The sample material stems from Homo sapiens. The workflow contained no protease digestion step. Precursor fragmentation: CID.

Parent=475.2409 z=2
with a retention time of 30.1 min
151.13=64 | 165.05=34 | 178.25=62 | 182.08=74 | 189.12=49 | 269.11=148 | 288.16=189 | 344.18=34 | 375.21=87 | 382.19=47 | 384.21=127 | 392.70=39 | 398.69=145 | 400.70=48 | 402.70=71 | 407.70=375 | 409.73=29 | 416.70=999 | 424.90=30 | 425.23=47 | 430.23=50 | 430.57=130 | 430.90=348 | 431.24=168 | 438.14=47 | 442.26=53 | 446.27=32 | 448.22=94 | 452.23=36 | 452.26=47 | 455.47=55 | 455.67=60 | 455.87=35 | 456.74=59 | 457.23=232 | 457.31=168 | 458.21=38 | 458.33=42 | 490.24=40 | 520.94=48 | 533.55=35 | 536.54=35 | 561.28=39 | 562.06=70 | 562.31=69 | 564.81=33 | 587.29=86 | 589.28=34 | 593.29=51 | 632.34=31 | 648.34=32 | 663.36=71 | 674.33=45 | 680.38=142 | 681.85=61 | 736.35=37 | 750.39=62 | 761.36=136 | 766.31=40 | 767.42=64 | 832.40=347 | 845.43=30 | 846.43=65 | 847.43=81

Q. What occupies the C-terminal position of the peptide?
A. Valine, i.e. V.

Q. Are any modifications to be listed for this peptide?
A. No, none to report.

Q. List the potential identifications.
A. GRFPESSAV
Confidence in the match: almost certain, 99%

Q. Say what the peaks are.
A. 189.12 y2, 407.70 b8-18(2+), 416.70 b8(2+), 587.29 b5, 589.28 y6, 674.33 b6, 736.35 y7, 761.36 b7, 832.40 b8

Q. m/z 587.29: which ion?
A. Ion b5 is the peak at m/z 587.29: the first 5 residues (GRFPE), charge 1+.

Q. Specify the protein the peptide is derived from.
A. SAFB-like transcription modulator (SLTM, Q9NWH9), residues 777 to 785.

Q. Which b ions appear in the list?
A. b5, b6, b7 and b8.

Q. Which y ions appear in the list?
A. y2, y6 and y7.